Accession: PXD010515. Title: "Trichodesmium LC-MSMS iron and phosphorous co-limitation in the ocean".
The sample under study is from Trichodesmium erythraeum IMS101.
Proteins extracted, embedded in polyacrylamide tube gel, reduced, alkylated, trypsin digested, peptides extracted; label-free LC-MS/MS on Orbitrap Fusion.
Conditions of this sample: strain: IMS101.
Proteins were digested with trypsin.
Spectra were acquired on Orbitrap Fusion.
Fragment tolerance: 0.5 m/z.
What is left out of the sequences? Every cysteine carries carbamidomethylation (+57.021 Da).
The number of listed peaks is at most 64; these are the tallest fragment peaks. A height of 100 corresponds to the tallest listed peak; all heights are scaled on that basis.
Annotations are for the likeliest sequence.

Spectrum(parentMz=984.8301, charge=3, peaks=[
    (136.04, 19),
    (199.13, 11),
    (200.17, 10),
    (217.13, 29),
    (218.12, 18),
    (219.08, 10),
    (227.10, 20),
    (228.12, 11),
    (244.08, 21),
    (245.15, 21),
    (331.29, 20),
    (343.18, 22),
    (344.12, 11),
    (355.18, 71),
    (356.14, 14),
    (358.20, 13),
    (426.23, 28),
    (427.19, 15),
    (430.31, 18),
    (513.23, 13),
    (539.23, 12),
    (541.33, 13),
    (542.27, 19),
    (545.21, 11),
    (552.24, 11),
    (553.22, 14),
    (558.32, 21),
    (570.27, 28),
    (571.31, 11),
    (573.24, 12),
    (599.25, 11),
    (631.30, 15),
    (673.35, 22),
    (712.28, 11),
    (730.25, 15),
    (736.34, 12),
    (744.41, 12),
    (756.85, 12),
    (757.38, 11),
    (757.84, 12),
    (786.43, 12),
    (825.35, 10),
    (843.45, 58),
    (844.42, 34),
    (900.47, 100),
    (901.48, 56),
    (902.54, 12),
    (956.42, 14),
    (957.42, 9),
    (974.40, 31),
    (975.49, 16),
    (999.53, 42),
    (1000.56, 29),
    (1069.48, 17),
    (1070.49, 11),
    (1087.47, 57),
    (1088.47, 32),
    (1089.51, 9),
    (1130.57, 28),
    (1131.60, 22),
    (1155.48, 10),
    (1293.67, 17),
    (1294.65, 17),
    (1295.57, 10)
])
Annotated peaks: 218.12 is y2, 331.29 is y3, 430.31 is y4, 558.32 is y5, 673.35 is y6, 786.43 is y7, 843.45 is y8, 900.47 is y9, 999.53 is y10, 1130.57 is y11, 1293.67 is y12, 358.20 is b3, 631.30 is b6, 744.41 is b7, 974.40 is b9, 1087.47 is b10, 541.33 is y5-NH3, 227.10 is b2-H2O, 956.42 is b9-H2O, 1069.48 is b10-H2O, 217.13 is a2, 756.85 is b14²⁺ or y14²⁺, 136.04 is immonium Y, 844.42 is y8 M+1, 901.48 is y9 M+1, 957.42 is b9-H2O M+1, 975.49 is b9 M+1, 1000.56 is y10 M+1, 1070.49 is b10-H2O M+1, 1088.47 is b10 M+1, 1131.60 is y11 M+1, 1294.65 is y12 M+1
Candidate: MILSGELDDLPEQAFYMVGGIDQVIAK
Probability: 99%
Modified residues: none; Formula: C132H210N30O42S2; Matched intensity: 63%; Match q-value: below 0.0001; Protein match: ATP synthase subunit beta (atpD, Q10Z38); Residues the ladder does not order: M1-L3, S4-E6, P11-F15, A26-K27